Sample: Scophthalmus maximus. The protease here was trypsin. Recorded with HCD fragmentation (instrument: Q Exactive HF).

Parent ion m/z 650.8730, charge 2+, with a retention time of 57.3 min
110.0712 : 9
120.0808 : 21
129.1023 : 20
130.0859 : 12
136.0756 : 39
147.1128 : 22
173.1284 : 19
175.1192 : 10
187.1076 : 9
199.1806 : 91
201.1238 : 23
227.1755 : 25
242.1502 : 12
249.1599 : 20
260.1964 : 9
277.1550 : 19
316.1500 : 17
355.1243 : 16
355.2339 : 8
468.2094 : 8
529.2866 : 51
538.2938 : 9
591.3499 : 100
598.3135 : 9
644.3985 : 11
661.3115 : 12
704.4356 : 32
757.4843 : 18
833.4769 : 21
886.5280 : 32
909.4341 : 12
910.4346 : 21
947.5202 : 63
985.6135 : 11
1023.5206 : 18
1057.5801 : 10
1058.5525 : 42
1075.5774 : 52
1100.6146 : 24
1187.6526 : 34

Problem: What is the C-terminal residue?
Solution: Lysine, symbol K.

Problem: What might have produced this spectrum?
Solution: ISDVELDLGLVK, very high, 99%

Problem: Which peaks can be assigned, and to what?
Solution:
147.11: y1+
644.40: y6+
757.48: y7+
886.53: y8+
1100.61: y10+
1187.65: y11+
201.12: b2+
316.15: b3+
129.10: y1-H2O+
130.09: y1-NH3+
173.13: a2+
Likely interfering peptide: LIQNELPSFLK, charge 2, m/z 651.38; its peaks: b2+ 227.18, y2+ 260.20, b3+ 355.23, y5+ 591.35, y6+ 704.44, y7+ 833.48, y8+ 947.52, y9+ 1075.58